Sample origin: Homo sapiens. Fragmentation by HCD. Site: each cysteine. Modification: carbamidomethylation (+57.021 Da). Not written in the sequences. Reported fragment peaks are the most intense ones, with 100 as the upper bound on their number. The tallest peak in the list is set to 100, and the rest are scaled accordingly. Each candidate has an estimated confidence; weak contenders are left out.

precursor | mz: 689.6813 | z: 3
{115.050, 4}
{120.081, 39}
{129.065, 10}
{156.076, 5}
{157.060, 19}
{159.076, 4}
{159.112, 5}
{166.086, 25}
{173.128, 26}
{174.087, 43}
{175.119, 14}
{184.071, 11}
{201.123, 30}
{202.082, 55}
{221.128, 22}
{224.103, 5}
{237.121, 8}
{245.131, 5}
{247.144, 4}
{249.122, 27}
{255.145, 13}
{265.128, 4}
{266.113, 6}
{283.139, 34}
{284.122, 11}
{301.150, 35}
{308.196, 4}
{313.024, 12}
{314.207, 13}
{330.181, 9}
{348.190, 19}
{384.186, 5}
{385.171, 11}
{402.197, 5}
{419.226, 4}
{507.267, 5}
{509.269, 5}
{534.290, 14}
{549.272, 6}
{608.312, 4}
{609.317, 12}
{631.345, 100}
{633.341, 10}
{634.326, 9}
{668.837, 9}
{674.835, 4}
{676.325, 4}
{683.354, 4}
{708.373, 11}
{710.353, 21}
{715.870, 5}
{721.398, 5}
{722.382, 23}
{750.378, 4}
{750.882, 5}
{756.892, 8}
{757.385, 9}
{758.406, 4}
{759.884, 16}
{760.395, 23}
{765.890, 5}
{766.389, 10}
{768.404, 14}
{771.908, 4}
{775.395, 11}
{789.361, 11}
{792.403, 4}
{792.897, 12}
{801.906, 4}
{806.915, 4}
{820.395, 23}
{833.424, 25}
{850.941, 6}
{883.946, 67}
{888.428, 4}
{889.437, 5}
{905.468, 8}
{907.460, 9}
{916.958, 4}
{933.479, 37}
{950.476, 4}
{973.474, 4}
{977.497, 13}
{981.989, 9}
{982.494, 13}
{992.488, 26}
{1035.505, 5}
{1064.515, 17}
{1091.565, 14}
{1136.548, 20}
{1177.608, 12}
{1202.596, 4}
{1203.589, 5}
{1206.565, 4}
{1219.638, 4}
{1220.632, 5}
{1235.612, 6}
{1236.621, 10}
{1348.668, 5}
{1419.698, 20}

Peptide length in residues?
The peptide has 19 residues.

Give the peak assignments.
- 166.086: y1 +F
- 237.121: y2 +A
- 534.290: y5 +PIS
- 631.345: y6 +P
- 768.404: y7 +H
- 905.468: y8 +H
- 992.488: y9 +S
- 1091.565: y10 +V
- 1219.638: y11 +Q
- 1348.668: y12 +E
- 674.835: y12^2
- 1419.698: y13 +A
- 710.353: y13^2
- 759.884: y14^2 +V
- 833.424: y15^2 +F
- 883.946: y16^2 +T
- 933.479: y17^2 +V
- 202.082: b2 +NS
- 301.150: b3 +V
- 402.197: b4 +T
- 549.272: b5 +F
- 419.226: y4-H2O
- 1202.596: y11-NH3
- 750.882: y14-H2O^2
- 184.071: b2-H2O
- 283.139: b3-H2O
- 284.122: b3-NH3
- 384.186: b4-H2O
- 385.171: b4-NH3
- 174.087: a2
- 159.076: SA internal
- 173.128: VT-CO internal
- 201.123: VT internal
- 221.128: TF-CO internal
- 247.144: FV internal
- 249.122: TF internal
- 308.196: PPI internal
- 330.181: VTF-H2O internal
- 348.190: VTF internal
- 120.081: imm F
- 1203.589: y11-NH3 iso1
- 1220.632: y11 iso1

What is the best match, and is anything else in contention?
- NSVTFVAEQVSHHPPISAF - 99%